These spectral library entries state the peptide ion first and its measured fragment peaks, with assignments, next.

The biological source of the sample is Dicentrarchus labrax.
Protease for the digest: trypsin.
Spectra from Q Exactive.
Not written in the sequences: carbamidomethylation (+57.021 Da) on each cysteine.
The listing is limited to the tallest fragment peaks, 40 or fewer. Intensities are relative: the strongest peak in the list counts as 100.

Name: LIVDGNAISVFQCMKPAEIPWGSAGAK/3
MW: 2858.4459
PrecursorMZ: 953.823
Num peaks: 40
199.1075 7
199.1804 100 a(2)+
227.1026 16
227.1751 68 b(2)+
275.1710 10 y(3)+
276.1341 6 int FQ
287.0987 7 int DGN
346.2084 6 y(4)+
358.1356 18 int DGNA
426.1977 7
433.2397 7 y(5)+
436.1625 6 int FQC
455.1814 7
455.2117 9
457.2037 8
481.7297 11
490.2616 14 y(6)+
606.3023 7
734.3597 11
773.3929 85 y(8)+
865.3973 9
878.7123 11
886.4788 14 y(9)+
939.4549 7 y(17)++
939.9589 9 y(17)++ M+1
962.4534 72
1032.5046 16 y(19)++
1089.0477 12 y(20)++
1125.5132 15
1183.6107 70 y(12)+
1210.5940 10
1226.5669 9
1267.6069 11 y(24)++
1291.6150 6
1311.7124 11 y(13)+
1317.6495 12
1442.7543 7 y(14)+
1602.7736 10 y(15)+
1877.9122 7 y(17)+
1878.9227 9 y(17)+ M+1
Reliability: almost certain